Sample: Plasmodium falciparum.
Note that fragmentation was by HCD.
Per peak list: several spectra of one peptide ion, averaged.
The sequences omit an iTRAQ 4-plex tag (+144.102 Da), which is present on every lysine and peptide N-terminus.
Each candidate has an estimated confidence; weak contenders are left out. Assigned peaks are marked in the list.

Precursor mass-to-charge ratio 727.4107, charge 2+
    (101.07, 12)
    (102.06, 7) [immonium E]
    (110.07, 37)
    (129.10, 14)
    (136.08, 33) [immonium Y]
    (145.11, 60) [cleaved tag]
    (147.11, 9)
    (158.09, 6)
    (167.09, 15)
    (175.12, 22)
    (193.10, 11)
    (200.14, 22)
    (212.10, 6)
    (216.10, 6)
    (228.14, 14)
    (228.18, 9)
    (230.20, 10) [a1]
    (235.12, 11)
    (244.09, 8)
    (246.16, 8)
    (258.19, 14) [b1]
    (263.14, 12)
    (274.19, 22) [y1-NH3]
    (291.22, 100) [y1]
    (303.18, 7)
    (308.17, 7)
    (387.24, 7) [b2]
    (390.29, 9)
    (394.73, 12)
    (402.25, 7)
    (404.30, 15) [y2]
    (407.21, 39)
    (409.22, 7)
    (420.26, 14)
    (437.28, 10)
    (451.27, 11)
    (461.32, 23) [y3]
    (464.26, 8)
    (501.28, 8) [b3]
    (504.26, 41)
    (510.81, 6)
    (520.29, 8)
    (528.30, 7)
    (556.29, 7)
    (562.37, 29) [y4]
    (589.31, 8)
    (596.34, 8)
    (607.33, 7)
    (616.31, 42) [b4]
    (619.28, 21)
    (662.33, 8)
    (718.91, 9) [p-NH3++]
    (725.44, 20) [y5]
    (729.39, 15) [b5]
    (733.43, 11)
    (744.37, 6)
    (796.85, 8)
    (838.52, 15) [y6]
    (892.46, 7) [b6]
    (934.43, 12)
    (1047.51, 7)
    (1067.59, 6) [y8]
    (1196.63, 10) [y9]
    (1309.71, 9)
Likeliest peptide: IENDLYTGLK [near certain]
PTMs: only the fixed ones
Theoretical neutral mass: 1452.8068 Da
Backbone bonds with an ion: 9 of 9